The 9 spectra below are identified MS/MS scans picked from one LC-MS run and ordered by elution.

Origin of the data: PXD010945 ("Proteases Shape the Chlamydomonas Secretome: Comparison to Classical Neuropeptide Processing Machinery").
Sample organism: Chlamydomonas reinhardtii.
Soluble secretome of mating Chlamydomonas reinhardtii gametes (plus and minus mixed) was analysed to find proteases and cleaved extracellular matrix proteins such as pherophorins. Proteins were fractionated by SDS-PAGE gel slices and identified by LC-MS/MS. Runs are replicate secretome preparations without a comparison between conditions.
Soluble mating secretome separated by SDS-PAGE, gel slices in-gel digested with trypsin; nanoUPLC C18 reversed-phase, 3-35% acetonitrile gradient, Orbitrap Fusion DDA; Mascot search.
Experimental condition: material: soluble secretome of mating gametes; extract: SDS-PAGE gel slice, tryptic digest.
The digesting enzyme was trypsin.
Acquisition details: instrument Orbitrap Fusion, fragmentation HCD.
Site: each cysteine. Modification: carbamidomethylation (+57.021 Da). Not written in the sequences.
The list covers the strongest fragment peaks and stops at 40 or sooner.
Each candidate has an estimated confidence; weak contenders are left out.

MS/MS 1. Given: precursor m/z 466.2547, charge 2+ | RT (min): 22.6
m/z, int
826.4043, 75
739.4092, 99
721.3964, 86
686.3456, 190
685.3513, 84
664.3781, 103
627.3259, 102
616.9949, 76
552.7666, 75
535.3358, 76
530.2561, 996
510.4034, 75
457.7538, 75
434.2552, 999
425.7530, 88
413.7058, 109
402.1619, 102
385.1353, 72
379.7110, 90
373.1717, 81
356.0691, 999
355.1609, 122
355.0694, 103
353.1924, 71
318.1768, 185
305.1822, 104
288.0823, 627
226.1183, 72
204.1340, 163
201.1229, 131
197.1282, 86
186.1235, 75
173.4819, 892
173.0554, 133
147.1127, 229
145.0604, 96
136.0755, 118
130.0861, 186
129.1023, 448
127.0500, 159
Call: [Acetyl]-AM[Oxidation]RPITGK, very likely
Elemental formula: C39H70N12O12S
Bonds covered: 3 of 7
Neutral mass: 930.495 Da
Peak annotations: 129.1023 = y1-H2O, 130.0861 = y1-NH3, 147.1127 = y1, 186.1235 = y2-H2O, 201.1229 = y4-NH3 2+, 204.1340 = y2, 305.1822 = y3, 353.1924 = b3-CH4SO, 434.2552 = precursor-CH4SO 2+, 627.3259 = b5, 664.3781 = b6-CH4SO, 721.3964 = b7-CH4SO

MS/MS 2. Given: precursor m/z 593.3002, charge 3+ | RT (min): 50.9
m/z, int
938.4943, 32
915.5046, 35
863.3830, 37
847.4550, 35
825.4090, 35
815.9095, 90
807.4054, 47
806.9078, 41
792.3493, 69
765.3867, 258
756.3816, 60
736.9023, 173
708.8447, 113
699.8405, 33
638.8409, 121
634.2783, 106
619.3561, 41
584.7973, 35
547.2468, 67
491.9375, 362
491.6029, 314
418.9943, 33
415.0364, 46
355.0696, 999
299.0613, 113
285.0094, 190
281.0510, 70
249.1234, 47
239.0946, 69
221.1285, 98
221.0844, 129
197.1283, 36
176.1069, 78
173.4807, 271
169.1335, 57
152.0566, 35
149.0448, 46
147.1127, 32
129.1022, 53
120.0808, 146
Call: FTLTRPAGAAGTSGEEGR, very likely
Elemental formula: C74H120N24O27
Bonds covered: 8 of 17
Neutral mass: 1776.879 Da
Peak annotations: 120.0808 = Imm-F, 221.1285 = a2, 249.1234 = b2, 547.2468 = y5, 619.3561 = b5, 634.2783 = y6, 699.8405 = y15-H2O 2+, 708.8447 = y15 2+, 756.3816 = y16-H2O 2+, 765.3867 = y16 2+, 792.3493 = y8, 806.9078 = y17-H2O 2+, 807.4054 = y17-H2O 2+ isotope, 815.9095 = y17 2+, 863.3830 = y9, 915.5046 = b9

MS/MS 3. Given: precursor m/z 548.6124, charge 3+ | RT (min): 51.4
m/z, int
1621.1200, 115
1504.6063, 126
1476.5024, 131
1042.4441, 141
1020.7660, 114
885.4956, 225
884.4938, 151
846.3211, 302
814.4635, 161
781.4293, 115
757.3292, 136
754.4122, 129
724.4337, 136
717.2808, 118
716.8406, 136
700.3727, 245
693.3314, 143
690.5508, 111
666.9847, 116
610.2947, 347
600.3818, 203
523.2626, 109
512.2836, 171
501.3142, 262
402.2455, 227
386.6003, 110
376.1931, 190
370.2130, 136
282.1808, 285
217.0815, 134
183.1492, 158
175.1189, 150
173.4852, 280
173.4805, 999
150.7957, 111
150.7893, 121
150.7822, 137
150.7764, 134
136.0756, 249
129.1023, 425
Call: VLKPGGTAYM[Oxidation]SFSNR, very likely
Elemental formula: C72H114N20O22S
Bonds covered: 6 of 14
Neutral mass: 1642.815 Da
Peak annotations: 136.0756 = Imm-Y, 175.1189 = y1, 376.1931 = y3, 523.2626 = y4, 610.2947 = y5, 693.3314 = y6-CH4SO, 724.4337 = b8, 757.3292 = y6

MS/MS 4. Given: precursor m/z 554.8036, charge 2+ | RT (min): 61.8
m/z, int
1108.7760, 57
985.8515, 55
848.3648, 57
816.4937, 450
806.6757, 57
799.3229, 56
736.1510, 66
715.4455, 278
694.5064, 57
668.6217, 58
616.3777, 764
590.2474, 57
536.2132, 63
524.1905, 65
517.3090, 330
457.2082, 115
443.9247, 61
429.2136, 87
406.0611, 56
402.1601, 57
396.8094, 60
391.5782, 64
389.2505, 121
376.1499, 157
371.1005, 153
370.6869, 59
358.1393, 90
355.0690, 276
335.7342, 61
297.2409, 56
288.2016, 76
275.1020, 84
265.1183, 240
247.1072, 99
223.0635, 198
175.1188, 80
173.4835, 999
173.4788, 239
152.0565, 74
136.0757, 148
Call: EYTVVQTLR, near certain
Elemental formula: C49H81N13O16
Bonds covered: 7 of 8
Neutral mass: 1107.593 Da
Peak annotations: 136.0757 = Imm-Y, 175.1188 = y1, 265.1183 = a2, 275.1020 = b2-H2O, 288.2016 = y2, 376.1499 = b3-H2O, 389.2505 = y3, 517.3090 = y4, 616.3777 = y5, 715.4455 = y6, 816.4937 = y7

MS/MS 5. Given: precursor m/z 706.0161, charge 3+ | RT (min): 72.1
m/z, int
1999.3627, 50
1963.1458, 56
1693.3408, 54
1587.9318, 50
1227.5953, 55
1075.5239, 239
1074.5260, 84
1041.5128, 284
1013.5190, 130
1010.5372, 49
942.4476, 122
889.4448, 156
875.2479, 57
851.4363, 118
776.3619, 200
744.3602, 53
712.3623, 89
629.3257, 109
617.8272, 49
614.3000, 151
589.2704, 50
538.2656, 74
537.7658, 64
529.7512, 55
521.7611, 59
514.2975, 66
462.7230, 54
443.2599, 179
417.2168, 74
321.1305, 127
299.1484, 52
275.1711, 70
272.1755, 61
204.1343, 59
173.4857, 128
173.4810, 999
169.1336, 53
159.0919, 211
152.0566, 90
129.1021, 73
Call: VRPVEGGSCVWLM[Oxidation]DAPAAGK, very likely
Elemental formula: C91H146N26O28S2
Bonds covered: 9 of 19
Neutral mass: 2115.026 Da
Peak annotations: 129.1021 = y1-H2O, 159.0919 = Imm-W, 204.1343 = y2, 275.1711 = y3, 443.2599 = y5, 462.7230 = b9-H2O 2+, 514.2975 = y6, 529.7512 = y10-NH3 2+, 538.2656 = y10 2+, 614.3000 = b11 2+, 629.3257 = y7, 712.3623 = y8-CH4SO, 744.3602 = b13 2+, 776.3619 = y8, 889.4448 = y9, 942.4476 = b9, 1013.5190 = a10, 1041.5128 = b10, 1075.5239 = y10, 1227.5953 = b11

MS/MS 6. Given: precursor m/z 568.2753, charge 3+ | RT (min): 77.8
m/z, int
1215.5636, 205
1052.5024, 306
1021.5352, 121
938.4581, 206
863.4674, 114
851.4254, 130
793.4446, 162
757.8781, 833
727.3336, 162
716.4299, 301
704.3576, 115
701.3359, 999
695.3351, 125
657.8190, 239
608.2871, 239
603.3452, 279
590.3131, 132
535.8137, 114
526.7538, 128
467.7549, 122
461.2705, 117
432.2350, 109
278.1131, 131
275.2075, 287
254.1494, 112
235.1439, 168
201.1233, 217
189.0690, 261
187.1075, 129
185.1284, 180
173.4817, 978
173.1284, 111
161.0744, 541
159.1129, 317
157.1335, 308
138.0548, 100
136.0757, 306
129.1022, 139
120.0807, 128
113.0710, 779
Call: GMLSVYNSFNEADKK, near certain
Elemental formula: C74H115N19O25S
Bonds covered: 11 of 14
Neutral mass: 1701.804 Da
Peak annotations: 120.0807 = Imm-F, 129.1022 = y1-H2O, 136.0757 = Imm-Y, 161.0744 = a2, 173.1284 = int LS-CO, 187.1075 = y3-NH3 2+, 189.0690 = b2, 201.1233 = int LS, 275.2075 = y2, 278.1131 = int YN, 461.2705 = y4, 526.7538 = y9 2+, 590.3131 = y5, 608.2871 = y10 2+, 657.8190 = y11 2+, 701.3359 = y12 2+, 704.3576 = y6, 757.8781 = y13 2+, 851.4254 = y7, 938.4581 = y8, 1052.5024 = y9, 1215.5636 = y10

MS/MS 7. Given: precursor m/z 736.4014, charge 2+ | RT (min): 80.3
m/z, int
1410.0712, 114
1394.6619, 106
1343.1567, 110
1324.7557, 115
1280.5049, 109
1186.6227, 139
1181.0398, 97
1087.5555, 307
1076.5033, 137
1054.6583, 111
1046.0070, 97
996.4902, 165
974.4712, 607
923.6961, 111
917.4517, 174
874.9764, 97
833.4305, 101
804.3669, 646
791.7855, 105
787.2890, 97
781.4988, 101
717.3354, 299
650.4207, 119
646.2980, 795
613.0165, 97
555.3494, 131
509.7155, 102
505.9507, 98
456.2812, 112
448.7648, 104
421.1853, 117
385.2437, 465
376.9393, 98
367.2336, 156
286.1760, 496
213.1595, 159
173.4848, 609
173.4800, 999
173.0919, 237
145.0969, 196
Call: TALVLGISAPQGCGK, near certain
Elemental formula: C63H110N18O20S
Bonds covered: 9 of 14
Neutral mass: 1470.788 Da
Peak annotations: 145.0969 = a2, 173.0919 = b2, 213.1595 = int LV, 286.1760 = b3, 367.2336 = b4-H2O, 385.2437 = b4, 421.1853 = y4, 555.3494 = b6, 646.2980 = y6, 650.4207 = b7-H2O, 717.3354 = y7, 804.3669 = y8, 917.4517 = y9, 974.4712 = y10, 1087.5555 = y11, 1186.6227 = y12

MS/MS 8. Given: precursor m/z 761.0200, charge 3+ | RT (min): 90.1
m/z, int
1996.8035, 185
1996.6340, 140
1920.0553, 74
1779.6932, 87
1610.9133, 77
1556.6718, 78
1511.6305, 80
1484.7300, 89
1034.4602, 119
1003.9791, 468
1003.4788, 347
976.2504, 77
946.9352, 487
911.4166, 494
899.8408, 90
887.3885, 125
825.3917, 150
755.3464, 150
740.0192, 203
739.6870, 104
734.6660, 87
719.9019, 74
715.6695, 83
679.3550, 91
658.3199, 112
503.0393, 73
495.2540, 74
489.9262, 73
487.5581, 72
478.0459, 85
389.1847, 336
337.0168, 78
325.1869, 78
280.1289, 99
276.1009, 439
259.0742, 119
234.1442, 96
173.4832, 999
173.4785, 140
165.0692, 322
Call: M[Oxidation]QLAGDTASLDKFNDYFNSK, very likely
Elemental formula: C99H149N25O35S
Bonds covered: 9 of 19
Neutral mass: 2280.038 Da
Peak annotations: 234.1442 = y2, 259.0742 = b2-NH3, 276.1009 = b2, 325.1869 = b3-CH4SO, 389.1847 = b3, 495.2540 = y4, 658.3199 = y5, 739.6870 = precursor-CH4SO 3+, 740.0192 = precursor-CH4SO 3+ isotope, 755.3464 = precursor-NH3 3+, 825.3917 = y14 2+, 887.3885 = y7, 911.4166 = y16 2+, 946.9352 = y17 2+, 1003.4788 = y18 2+, 1003.9791 = y18 2+ isotope, 1034.4602 = y8

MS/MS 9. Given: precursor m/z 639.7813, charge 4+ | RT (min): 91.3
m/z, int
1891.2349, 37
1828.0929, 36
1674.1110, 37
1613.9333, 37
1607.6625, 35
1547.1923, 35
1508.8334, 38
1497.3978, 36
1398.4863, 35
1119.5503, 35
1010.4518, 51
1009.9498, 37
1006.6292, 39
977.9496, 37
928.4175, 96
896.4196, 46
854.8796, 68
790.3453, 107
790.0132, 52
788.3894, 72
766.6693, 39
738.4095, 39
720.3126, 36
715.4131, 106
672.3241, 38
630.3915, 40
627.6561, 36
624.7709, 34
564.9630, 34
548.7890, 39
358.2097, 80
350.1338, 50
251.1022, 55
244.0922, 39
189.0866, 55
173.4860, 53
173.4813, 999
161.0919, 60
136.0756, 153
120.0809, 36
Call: TSADYYFDSYSHFGIHEEM[Oxidation]LK, very likely
Elemental formula: C116H158N26O38S
Bonds covered: 6 of 20
Neutral mass: 2555.096 Da
Peak annotations: 120.0809 = Imm-F, 136.0756 = Imm-Y, 161.0919 = a2, 189.0866 = b2, 350.1338 = int ADY, 672.3241 = y11 2+, 790.0132 = y19 3+, 790.3453 = y19 3+ isotope, 854.8796 = y14 2+, 896.4196 = y15-CH4SO 2+, 928.4175 = y15 2+, 977.9496 = y16-CH4SO 2+, 1009.9498 = y16 2+, 1010.4518 = y16 2+ isotope, 1119.5503 = y9